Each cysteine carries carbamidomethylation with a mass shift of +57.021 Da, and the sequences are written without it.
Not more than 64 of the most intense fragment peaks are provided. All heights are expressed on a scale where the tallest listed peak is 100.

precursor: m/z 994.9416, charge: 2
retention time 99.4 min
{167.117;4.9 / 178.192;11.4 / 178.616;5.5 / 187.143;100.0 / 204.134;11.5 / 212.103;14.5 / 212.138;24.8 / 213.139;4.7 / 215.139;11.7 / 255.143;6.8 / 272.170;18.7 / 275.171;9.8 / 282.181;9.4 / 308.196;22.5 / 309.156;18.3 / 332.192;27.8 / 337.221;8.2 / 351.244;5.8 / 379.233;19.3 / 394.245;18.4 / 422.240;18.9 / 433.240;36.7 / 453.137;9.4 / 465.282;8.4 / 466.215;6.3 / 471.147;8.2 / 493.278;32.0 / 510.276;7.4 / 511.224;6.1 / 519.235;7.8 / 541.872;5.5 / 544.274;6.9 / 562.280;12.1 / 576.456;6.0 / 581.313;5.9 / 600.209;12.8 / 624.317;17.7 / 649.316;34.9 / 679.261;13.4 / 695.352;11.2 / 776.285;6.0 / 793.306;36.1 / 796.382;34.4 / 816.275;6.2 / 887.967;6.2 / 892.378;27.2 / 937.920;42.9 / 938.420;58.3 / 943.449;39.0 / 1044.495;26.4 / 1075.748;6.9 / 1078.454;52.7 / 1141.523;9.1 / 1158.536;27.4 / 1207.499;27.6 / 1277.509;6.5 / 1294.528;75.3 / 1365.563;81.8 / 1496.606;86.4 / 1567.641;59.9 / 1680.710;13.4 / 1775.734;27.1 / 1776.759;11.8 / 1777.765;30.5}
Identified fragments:
  212.103 b3
  255.143 y2-NH3
  272.170 y2
  282.181 int(PLA)
  308.196 int(PPL)
  309.156 b4
  379.233 int(PPLA)
  394.245 a5
  422.240 b5
  465.282 a6
  493.278 b6
  510.276 int(PPLAM)
  519.235 y4
  581.313 int(PPLAMA)
  624.317 b7
  679.261 y5
  695.352 b8
  776.285 y6-NH3
  793.306 y6
  892.378 y7
  937.920 y16^2
  938.420 y16^2 isotope
  1078.454 y8
  1207.499 y9
  1277.509 y10-NH3
  1294.528 y10
  1365.563 y11
  1496.606 y12
  1567.641 y13
  1680.710 y14
  1777.765 y15
ID: GGPPLAMASEWVNCSCPR
Conf.: 99%
Formula: C83H129N25O26S3
Monoisotopic mass: 1987.8703 Da
Precursor error: -0.8 ppm
Cleavages seen: 14 of 17
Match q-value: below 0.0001
Protein match: Leucine--tRNA ligase, mitochondrial (LARS2, Q15031)
Observed mass: 1987.869 Da

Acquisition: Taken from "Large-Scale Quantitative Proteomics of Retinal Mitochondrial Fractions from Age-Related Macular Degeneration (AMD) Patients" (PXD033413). The sample originates from Homo sapiens. Experimental condition: material: retinal pigment epithelium, organelle-enriched fraction; clinical group: no AMD (Minnesota Grading System stage 1). Proteins were subjected to digestion with trypsin. Measurements were performed with Orbitrap Fusion Lumos as the instrument.